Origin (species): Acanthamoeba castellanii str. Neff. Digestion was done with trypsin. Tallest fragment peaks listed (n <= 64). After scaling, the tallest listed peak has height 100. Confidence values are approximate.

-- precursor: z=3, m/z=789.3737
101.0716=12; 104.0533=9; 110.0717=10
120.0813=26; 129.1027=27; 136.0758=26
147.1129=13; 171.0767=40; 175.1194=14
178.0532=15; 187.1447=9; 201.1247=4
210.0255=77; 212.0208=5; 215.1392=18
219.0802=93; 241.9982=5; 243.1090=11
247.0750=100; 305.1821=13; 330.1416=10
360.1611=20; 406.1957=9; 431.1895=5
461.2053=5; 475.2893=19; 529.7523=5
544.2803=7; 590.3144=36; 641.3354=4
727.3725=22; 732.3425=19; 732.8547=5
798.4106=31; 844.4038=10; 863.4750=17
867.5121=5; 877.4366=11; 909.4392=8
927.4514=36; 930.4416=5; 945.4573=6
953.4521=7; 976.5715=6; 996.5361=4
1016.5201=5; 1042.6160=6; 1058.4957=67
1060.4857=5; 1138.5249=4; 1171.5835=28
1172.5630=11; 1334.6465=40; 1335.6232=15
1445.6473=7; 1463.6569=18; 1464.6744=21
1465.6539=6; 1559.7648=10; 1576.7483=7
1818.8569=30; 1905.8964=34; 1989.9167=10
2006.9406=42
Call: DMLTSNQLEYIMEAHN[Deamidated]GLSAK
Match confidence: near certain, 99%
Other contenders: none
Molecular formula: C100H160N26O36S2
Calculated monoisotopic mass: 2365.0930 Da
Mass error: +2.6 ppm
Matched intensity: 71%
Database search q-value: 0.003
Protein: Phosphoenolpyruvate phosphomutase (ACA1_144900, L8GDE8)
Position in protein: 54-74
Protein's organism: Acanthamoeba castellanii
Annotated peaks:
101.0716=12 imm Q; 104.0533=9 imm M; 110.0717=10 imm H
120.0813=26 none; 129.1027=27 y1-H2O; 136.0758=26 imm Y
147.1129=13 y1; 171.0767=40 none; 175.1194=14 none
178.0532=15 none; 187.1447=9 LT-CO internal; 201.1247=4 y2-NH3
210.0255=77 none; 212.0208=5 none; 215.1392=18 LT internal
219.0802=93 a2; 241.9982=5 none; 243.1090=11 NQ internal
247.0750=100 b2; 305.1821=13 y3; 330.1416=10 SNQ internal
360.1611=20 b3; 406.1957=9 LEY internal; 431.1895=5 TSNQ internal
461.2053=5 b4; 475.2893=19 y5; 529.7523=5 y10++
544.2803=7 none; 590.3144=36 y6; 641.3354=4 none
727.3725=22 y7; 732.3425=19 y13++; 732.8547=5 none
798.4106=31 y8; 844.4038=10 y15-NH3++; 863.4750=17 none
867.5121=5 none; 877.4366=11 none; 909.4392=8 y9-H2O
927.4514=36 y9; 930.4416=5 none; 945.4573=6 none
953.4521=7 y17++; 976.5715=6 none; 996.5361=4 none
1016.5201=5 none; 1042.6160=6 none; 1058.4957=67 y10
1060.4857=5 none; 1138.5249=4 none; 1171.5835=28 y11
1172.5630=11 none; 1334.6465=40 y12; 1335.6232=15 none
1445.6473=7 none; 1463.6569=18 none; 1464.6744=21 none
1465.6539=6 none; 1559.7648=10 y14-NH3; 1576.7483=7 y14
1818.8569=30 y16; 1905.8964=34 y17; 1989.9167=10 y18-NH3
2006.9406=42 y18